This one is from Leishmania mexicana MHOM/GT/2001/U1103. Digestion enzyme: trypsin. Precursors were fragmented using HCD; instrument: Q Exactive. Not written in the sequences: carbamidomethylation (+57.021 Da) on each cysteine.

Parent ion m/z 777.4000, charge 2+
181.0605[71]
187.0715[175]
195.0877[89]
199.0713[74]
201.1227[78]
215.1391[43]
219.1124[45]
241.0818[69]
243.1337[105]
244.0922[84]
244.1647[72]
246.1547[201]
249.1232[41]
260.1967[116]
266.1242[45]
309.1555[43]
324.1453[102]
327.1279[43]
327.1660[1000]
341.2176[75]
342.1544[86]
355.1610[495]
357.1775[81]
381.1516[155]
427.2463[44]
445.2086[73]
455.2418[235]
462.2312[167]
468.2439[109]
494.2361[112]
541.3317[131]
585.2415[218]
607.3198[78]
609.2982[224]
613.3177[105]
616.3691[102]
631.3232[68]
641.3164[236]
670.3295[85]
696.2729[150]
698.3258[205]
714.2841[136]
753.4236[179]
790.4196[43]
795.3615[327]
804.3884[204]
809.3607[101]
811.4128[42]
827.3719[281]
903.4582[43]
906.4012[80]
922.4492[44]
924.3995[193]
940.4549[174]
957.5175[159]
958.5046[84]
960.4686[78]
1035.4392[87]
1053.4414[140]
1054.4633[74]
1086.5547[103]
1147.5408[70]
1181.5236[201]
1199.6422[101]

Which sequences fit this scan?
(pyro)-QSGVLEGFHQDLIK (0.99)

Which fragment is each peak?
- 260.20: y2
- 616.37: y5
- 753.42: y6
- 957.52: y8
- 1086.55: y9
- 1199.64: y10
- 199.07: b2
- 355.16: b4
- 468.24: b5
- 1181.52: b11
- 181.06: b2-H2O
- 327.17: a4

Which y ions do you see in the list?
y2, y5, y6, y8, y9 and y10.

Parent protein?
Dynein heavy chain (LMXM_13_1650, E9API9), residues 550 to 563.